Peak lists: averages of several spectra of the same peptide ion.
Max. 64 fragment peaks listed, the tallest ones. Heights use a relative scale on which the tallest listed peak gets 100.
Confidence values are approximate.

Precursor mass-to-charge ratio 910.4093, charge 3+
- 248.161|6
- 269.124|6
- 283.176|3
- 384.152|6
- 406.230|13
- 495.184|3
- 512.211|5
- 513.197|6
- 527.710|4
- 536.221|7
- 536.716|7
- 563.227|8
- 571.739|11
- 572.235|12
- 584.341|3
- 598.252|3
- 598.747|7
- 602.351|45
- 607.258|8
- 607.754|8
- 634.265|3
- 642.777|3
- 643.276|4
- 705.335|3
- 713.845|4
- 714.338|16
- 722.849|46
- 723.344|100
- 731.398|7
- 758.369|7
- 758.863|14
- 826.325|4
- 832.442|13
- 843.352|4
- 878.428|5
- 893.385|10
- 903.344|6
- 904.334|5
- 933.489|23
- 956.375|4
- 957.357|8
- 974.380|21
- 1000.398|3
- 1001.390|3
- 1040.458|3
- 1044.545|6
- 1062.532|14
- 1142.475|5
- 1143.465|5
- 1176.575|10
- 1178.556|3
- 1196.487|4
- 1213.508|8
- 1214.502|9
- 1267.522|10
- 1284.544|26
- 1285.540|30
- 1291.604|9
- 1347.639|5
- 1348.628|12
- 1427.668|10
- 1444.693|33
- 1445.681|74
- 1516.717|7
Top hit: GDDNKNSGDAPAAAPGN(deam)NETTEPVGTTK, highly likely, 90%; alternatively GDDNKNSGDAPAAAPGNN(deam)ETTEPVGTTK, less likely, 10%
Modified residues: deamidation on N17
Backbone bonds with an ion: 16 of 27
From protein: Intermembrane phospholipid transport system binding protein MlaD (mlaD, P64604)
Position in protein: 156-183
Taxon: Escherichia coli
Identified fragments (first sequence): 248.161 = y2, 384.152 = int(PGN(deam)N), 406.230 = y4, 512.211 = b5-H2O, 513.197 = b5-NH3, 527.710 = b11-NH3++, 536.221 = b11++, 536.716 = b11++ 13C, 563.227 = b12-NH3++, 571.739 = b12++, 572.235 = b12++ 13C, 584.341 = y6-H2O, 598.252 = b13-H2O++, 598.747 = b13-NH3++, 602.351 = y6, 607.258 = b13++, 607.754 = b13++ 13C, 634.265 = b14-NH3++, 642.777 = b14++, 643.276 = b14++ 13C, 714.338 = y14-H2O++, 723.344 = y14++, 731.398 = y7, 758.863 = y15++, 832.442 = y8, 878.428 = y18++, 903.344 = b9, 904.334 = b9 13C, 933.489 = y9, 956.375 = b10-H2O, 957.357 = b10-NH3, 974.380 = b10, 1062.532 = y10, 1142.475 = b12, 1143.465 = b12 13C, 1176.575 = y11, 1196.487 = b13-NH3, 1213.508 = b13, 1214.502 = b13 13C, 1267.522 = b14-NH3, 1284.544 = b14, 1285.540 = b14 13C, 1291.604 = y12, 1348.628 = y13, 1427.668 = y14-H2O, 1445.681 = y14, 1516.717 = y15

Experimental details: Organism of origin: Escherichia coli. The experiment used HCD for fragmentation.